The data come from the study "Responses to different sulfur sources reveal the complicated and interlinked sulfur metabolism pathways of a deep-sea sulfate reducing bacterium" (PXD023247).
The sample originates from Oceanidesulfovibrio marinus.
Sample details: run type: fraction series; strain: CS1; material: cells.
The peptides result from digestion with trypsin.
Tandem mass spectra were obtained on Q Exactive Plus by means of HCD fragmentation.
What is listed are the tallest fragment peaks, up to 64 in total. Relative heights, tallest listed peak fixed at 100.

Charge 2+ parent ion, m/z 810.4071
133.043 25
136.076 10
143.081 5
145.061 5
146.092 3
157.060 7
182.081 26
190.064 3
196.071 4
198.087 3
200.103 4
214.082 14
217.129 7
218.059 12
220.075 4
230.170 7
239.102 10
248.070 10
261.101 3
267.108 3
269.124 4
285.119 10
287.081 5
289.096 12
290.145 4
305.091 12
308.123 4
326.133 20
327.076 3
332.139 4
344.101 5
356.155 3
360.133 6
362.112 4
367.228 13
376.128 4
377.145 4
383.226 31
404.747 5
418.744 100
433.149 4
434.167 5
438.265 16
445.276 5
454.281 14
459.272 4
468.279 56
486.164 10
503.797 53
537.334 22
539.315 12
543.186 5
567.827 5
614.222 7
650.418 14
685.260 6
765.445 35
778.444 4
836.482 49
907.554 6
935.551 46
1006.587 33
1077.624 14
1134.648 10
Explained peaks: 182.081: y1, 239.102: y2, 326.133: y3, 486.164: y4, 543.186: y5, 614.222: y6, 685.260: y7, 367.228: b1, 438.265: b2, 537.334: b3, 650.418: b4, 765.445: b5, 836.482: b6, 935.551: b7, 468.279: b7++, 1006.587: b8, 503.797: b8++, 1077.624: b9, 539.315: b9++, 1134.648: b10, 567.827: b10++, 308.123: y3-H2O, 459.272: b7-H2O++, 907.554: a7, 143.081: AA internal, 145.061: SG internal, 190.064: GC[Carbamidomethyl]-CO internal, 200.103: AAG internal, 218.059: GC[Carbamidomethyl] internal, 220.075: C[Carbamidomethyl]S-CO internal, 248.070: C[Carbamidomethyl]S internal, 287.081: GC[Carbamidomethyl]S-H2O internal, 289.096: AGC[Carbamidomethyl] internal, 305.091: GC[Carbamidomethyl]S internal, 360.133: AAGC[Carbamidomethyl] internal, 362.112: GC[Carbamidomethyl]SG internal, 376.128: AGC[Carbamidomethyl]S internal, 133.043: immonium C(cam), 136.076: immonium Y, 230.170: whole tag
ID: [TMT6plex]-HAVLDAVAAGC[Carbamidomethyl]SGY
Confidence: near certain
Close rivals: none in contention
Elemental formula: C67[13C]4H111N18[15N]O22S | Theoretical neutral mass: 1618.7976 Da | Error: +1.2 ppm | Explained intensity: 71% | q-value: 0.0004 | Source protein: Response regulator (DQK91_04695, A0A6P1ZK40) | Protein positions: 105-118 | Specificity: one end was not made by the enzyme | Order taken from the database: none